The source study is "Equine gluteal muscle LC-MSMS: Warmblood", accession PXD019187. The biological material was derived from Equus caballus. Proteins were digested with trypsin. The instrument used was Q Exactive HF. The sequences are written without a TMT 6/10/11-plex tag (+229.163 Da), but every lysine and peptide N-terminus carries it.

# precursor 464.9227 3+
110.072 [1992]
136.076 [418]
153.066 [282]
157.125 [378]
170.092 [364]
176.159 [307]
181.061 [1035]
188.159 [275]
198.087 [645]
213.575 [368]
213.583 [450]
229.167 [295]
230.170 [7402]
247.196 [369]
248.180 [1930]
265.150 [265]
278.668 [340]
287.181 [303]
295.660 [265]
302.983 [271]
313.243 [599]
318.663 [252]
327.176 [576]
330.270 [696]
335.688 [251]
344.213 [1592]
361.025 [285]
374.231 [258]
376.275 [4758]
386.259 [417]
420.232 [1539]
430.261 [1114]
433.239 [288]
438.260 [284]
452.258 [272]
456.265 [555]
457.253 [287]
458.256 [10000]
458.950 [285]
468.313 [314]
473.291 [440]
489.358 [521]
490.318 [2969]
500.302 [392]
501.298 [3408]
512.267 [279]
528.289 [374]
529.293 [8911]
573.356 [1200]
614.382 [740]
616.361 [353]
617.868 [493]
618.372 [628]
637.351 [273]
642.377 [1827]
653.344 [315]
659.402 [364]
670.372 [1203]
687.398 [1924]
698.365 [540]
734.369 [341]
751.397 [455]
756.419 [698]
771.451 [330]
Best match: NNAINM[Oxidation]NK
Estimated probability: 99%
Mods: oxidation on M6; Molecular formula: C52[13C]8H103N15[15N]2O18S; Matched intensity: 68%; Backbone bonds with an ion: 7 of 7; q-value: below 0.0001; From protein: Nebulin (NEB, F6U1P4); Protein's organism: Equus caballus
Explained peaks:
y1 376.28
y2 490.32
y3 637.35
y4 751.40
b1 344.21
b2 458.26
b3 529.29
b4 642.38
b5 756.42
y2-NH3 473.29
y3-CH4SO 573.36
y4-CH4SO 687.40
y4-NH3 734.37
b3-NH3 512.27
a2 430.26
a3 501.30
a4 614.38
tag ion 230.17